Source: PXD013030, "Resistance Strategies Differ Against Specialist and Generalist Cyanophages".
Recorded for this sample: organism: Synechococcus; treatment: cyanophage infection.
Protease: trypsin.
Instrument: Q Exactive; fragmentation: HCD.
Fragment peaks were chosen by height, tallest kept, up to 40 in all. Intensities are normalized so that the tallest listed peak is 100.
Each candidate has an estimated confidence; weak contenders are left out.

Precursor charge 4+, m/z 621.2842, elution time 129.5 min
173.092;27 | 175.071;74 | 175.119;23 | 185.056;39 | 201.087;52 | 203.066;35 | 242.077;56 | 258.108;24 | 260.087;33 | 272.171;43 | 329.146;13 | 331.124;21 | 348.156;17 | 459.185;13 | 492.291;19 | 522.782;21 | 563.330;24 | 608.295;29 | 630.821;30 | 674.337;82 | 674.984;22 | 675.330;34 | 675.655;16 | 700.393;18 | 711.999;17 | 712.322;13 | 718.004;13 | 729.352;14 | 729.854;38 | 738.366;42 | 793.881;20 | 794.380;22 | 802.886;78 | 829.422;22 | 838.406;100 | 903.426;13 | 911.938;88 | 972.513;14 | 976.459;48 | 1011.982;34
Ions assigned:
175.119: y1+
492.291: y4+
563.330: y5+
700.393: y6+
829.422: y7+
522.782: y9++
630.821: y11++
674.337: y12++
738.366: y13++
802.886: y14++
838.406: y15++
911.938: y16++
608.295: y16+++
976.459: y17++
1011.982: y18++
674.984: y18+++
718.004: y19+++
203.066: b2+
260.087: b3+
331.124: b4+
729.352: y13-H2O++
729.854: y13-NH3++
793.881: y14-H2O++
794.380: y14-NH3++
903.426: y16-NH3++
185.056: b2-H2O+
242.077: b3-H2O+
175.071: a2+
173.092: internal-AE-CO
201.087: internal-AE
258.108: internal-EQ
329.146: internal-AEQ
348.156: internal-AEF
Call: DSGAEAEFAEQSSESKEHAGLFR [very strong]
Mods: none | Elemental formula: C104H156N30O41 | Theoretical neutral mass: 2481.1044 Da | Precursor mass error: +1.3 ppm | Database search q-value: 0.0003 | Precursor neutral mass: 2481.108 Da | Order taken from the database: D1-S2, S13-E14, S15-K16, G20-F22